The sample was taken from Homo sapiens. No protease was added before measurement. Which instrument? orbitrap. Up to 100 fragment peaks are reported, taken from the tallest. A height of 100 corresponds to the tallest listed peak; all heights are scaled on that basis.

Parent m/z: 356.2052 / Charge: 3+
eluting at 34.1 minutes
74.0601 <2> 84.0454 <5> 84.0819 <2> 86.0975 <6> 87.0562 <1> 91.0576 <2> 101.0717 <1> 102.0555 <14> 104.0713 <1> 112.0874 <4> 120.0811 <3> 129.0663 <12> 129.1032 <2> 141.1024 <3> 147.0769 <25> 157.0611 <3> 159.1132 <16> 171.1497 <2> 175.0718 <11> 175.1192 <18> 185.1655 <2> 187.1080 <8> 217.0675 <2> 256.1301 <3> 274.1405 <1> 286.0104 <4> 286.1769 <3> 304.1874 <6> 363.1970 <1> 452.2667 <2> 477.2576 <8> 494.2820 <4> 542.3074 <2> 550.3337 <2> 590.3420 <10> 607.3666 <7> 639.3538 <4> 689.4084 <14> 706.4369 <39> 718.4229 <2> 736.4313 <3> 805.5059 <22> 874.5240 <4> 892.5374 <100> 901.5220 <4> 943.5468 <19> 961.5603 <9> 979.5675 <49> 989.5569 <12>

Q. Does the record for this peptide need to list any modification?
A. No modification to report.

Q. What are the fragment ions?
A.
mz,ion
175.1192,y1
494.2820,y3
607.3666,y4
304.1874,y4^2
706.4369,y5
805.5059,y6
892.5374,y7
979.5675,y8
175.0718,b2
477.2576,y3-NH3
590.3420,y4-NH3
689.4084,y5-NH3
874.5240,y7-H2O
961.5603,y8-H2O
157.0611,b2-H2O
147.0769,a2
159.1132,int. SV-CO
187.1080,int. SV
256.1301,int. SSV-H2O
274.1405,int. SSV
286.1769,int. SVV
86.0975,immonium L/I
112.0874,immonium R-NH3

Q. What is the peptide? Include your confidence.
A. SSSVVLRYR
Reliability: firm, 99%
Alternative assignments: none

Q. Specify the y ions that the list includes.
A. y1, y3, y4, y5, y6, y7 and y8.

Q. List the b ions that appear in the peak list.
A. b2.

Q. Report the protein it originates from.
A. Protein FAM78A (FAM78A, Q5JUQ0), residues 57 to 65.